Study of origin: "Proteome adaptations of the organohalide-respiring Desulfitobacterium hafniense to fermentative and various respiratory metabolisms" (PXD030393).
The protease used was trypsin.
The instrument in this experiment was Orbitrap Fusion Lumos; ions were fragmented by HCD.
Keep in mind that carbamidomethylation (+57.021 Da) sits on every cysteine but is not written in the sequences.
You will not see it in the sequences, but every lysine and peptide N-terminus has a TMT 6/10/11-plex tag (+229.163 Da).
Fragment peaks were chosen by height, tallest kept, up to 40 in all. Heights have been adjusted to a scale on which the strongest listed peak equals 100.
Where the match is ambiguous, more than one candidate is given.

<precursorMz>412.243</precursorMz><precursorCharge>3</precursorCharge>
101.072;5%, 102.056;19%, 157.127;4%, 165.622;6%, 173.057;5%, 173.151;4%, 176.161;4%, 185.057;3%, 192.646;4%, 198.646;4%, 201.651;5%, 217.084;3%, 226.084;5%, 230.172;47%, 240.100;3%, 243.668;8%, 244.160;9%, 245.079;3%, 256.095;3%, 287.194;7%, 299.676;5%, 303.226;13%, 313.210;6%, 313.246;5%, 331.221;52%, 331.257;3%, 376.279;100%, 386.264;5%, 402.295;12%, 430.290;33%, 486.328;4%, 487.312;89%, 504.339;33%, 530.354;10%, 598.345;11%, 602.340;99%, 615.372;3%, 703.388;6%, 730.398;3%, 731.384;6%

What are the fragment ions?
immonium Q 101.072, immonium E 102.056, GD internal 173.057, DE-CO internal 217.084, cleaved tag 230.172, y2-NH3²⁺ 244.160, DE internal 245.079, a1 303.226, b1 331.221, y1 376.279, a2 402.295, b2 430.290, y2-H2O 486.328, b3 487.312, y2 504.339, b4 602.340, y3-H2O 615.372, a5 703.388, y4-H2O 730.398, b5 731.384

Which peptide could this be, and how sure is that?
TVGDEQK [near certain]

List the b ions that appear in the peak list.
b1, b2, b3, b4 and b5.

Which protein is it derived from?
Putative cell wall binding repeat 2-containing protein (Dhaf_4483, B8FWI6), residues 413 to 419.

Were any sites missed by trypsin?
Zero missed sites.